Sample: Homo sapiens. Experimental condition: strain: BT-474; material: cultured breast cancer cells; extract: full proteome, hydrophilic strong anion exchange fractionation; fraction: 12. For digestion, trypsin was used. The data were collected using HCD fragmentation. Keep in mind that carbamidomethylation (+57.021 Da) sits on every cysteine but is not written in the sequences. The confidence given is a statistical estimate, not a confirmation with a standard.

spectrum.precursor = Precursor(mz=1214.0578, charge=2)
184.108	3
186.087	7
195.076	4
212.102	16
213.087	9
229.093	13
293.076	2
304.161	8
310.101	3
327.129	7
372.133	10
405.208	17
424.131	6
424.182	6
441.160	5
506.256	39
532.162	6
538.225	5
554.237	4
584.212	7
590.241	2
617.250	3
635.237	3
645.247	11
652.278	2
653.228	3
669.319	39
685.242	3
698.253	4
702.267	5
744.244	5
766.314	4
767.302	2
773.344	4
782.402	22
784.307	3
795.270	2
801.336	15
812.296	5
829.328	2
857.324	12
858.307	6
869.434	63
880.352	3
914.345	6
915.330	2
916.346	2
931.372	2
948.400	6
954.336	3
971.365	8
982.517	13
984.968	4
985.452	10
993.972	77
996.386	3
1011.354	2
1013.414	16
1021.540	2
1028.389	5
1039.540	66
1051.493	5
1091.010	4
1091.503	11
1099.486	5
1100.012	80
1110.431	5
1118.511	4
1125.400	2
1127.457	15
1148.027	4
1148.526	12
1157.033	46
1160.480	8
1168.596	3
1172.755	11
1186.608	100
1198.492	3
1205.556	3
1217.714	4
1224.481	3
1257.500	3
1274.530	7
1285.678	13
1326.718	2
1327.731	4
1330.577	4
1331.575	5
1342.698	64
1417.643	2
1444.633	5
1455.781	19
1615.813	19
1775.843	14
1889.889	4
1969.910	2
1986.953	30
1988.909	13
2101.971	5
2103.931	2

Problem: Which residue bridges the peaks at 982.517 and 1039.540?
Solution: For a gap of 57.023, the match is glycine (G), with residue mass 57.021.

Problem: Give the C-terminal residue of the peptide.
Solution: That is arginine (R).

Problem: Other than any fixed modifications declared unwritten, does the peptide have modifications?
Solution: Yes. On the peptide: carbamylation on the N-terminus.

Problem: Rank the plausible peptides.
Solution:
* (+43.01)-ANPDPNCCLGVFGLSLYTTER, 99%

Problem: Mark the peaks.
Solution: int NP-28 (184.108) | int NP (212.102) | int PD (213.087) | b(2) (229.093) | y(2) (304.161) | int NPD (327.129) | int PNC (372.133) | y(3) (405.208) | int NPDP (424.182) | y(4) (506.256) | int PNCC (532.162) | b(5) (538.225) | int PDPNC (584.212) | b(6)-17 (635.237) | int PNCCL (645.247) | y(5) (669.319) | int PNCCLG (702.267) | int PDPNCC (744.244) | y(6) (782.402) | a(7) (784.307) | b(7)-17 (795.270) | b(7) (812.296) | y(7) (869.434) | y(8) (982.517) | y(17)-18(2+) (984.968) | y(17)-17(2+) (985.452) | y(17)(2+) (993.972) | y(9) (1039.540) | y(18)(2+) (1051.493) | y(19)-18(2+) (1091.010) | y(19)-17(2+) (1091.503) | y(19)(2+) (1100.012) | b(10)-17 (1125.400) | y(20)-18(2+) (1148.027) | y(20)-17(2+) (1148.526) | y(20)(2+) (1157.033) | y(10)-18 (1168.596) | y(10) (1186.608) | b(11)-17 (1224.481) | y(11) (1285.678) | y(12) (1342.698) | y(13) (1455.781) | y(14) (1615.813) | y(15) (1775.843) | y(16) (1889.889) | y(17)-17 (1969.910) | y(17) (1986.953) | y(18) (2101.971)